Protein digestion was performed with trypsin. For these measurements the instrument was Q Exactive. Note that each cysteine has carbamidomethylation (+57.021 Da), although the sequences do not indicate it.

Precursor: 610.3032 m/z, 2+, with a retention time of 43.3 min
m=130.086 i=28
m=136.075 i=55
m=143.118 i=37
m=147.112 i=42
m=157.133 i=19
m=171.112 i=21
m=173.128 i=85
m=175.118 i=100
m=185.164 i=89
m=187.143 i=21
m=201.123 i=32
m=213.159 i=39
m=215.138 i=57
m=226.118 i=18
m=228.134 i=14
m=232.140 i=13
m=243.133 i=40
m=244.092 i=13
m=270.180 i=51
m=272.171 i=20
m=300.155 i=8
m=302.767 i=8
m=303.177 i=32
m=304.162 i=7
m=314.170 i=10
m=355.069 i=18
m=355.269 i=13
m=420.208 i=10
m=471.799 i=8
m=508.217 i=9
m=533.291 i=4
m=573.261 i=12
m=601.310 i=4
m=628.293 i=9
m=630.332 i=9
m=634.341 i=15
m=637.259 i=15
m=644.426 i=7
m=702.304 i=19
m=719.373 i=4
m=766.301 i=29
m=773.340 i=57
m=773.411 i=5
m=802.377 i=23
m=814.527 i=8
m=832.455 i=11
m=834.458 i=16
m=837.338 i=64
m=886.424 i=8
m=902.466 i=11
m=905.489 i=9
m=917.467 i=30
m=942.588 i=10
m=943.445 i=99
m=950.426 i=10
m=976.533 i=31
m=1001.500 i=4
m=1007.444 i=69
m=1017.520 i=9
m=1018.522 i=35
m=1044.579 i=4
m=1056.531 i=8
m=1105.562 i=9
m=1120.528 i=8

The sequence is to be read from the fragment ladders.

Converting the precursor at m/z 610.3032 (2+) to neutral mass gives 1218.592 Da.

y series read C-terminus first; origin at water plus a proton (19.018):
y1 175.118: +156.100 = R
y ion 508.217: +333.099 = perhaps M(+15.99) + W (order unknown)
y ion 637.259: +129.042 = E
y ion 766.301: +129.042 = perhaps E
y ion 837.338: +71.037 = A
y ion 950.426: +113.088 = L/I
y ion 1007.444: +57.018 = G
y ion 1120.528: +113.084 = L/I
Delta (MH+ - last y): 99.07 = V

b series, read from the N-terminus, beginning at a proton (1.007):
b2 213.159: +212.152 = perhaps L/I + V (order unknown)
b3 270.180: +57.021 = G

Result: VLGLA[129.042]E[333.099]R, incomplete where a mass is shown. I and L are not distinguished.

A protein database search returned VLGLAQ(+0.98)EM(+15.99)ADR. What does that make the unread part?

Gap 129.042 -> Q(+0.98) (129.043)
Gap 333.099 -> M(+15.99)AD (333.099)
Total: 1218.591 Da calculated, 1218.592 Da from the precursor.

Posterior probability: 99%
Peak labels: 175.118 = y1 | 943.445 = y9-CH4SO | 185.164 = a2 | 1007.444 = y9 | 837.338 = y7 | 773.340 = y7-CH4SO | 270.180 = b3 | 213.159 = b2 | 766.301 = y6 | 702.304 = y6-CH4SO | 637.259 = y5 | 573.261 = y5-CH4SO | 314.170 = int. LAQ(+0.98) | 950.426 = y8 | 508.217 = y4 | 1056.531 = y10-CH4SO | 886.424 = y8-CH4SO | 1120.528 = y10